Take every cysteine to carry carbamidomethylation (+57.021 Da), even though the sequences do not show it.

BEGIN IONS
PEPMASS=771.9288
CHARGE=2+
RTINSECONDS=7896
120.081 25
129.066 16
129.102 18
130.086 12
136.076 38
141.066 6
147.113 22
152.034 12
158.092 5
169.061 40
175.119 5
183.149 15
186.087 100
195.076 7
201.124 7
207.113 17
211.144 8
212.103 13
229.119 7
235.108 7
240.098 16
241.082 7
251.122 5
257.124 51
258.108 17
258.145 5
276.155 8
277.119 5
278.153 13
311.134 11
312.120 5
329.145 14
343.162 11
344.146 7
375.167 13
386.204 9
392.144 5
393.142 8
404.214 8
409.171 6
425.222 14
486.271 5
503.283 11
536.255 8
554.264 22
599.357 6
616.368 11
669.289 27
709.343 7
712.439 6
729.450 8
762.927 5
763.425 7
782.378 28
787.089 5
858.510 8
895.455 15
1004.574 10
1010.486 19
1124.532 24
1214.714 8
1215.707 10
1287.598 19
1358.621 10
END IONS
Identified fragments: 147.11 y1, 276.16 y2, 404.21 y3, 503.28 y4, 616.37 y5, 729.45 y6, 1004.57 y8, 1214.71 y10, 258.11 b2, 329.15 b3, 129.10 y1-H2O, 130.09 y1-NH3, 258.15 y2-H2O, 386.20 y3-H2O, 240.10 b2-H2O, 241.08 b2-NH3, 311.13 b3-H2O, 312.12 b3-NH3, 409.17 b4-NH3, 762.93 parent-H2O^2, 486.27 internal PLFQ, 599.36 internal PLFQL, 712.44 internal PLFQLL, 120.08 imm F, 763.43 parent-H2O^2 13C, 1215.71 y10 13C
Rank 1: QEAPLFQLLVQEK, probability 0.99
Modified residues: none; Bonds covered: 9 of 12; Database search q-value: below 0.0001; Protein: Inositol polyphosphate 1-phosphatase (inpp1, A0A8C4GEQ8); Location: 24-36; Species: Dicentrarchus labrax; Measured neutral mass: 1541.843 Da

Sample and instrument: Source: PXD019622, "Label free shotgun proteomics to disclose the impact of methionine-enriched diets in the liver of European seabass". Species: Dicentrarchus labrax. Sample conditions: material: liver; time: 85 days of feeding. enzyme=trypsin. The instrument used was Q Exactive.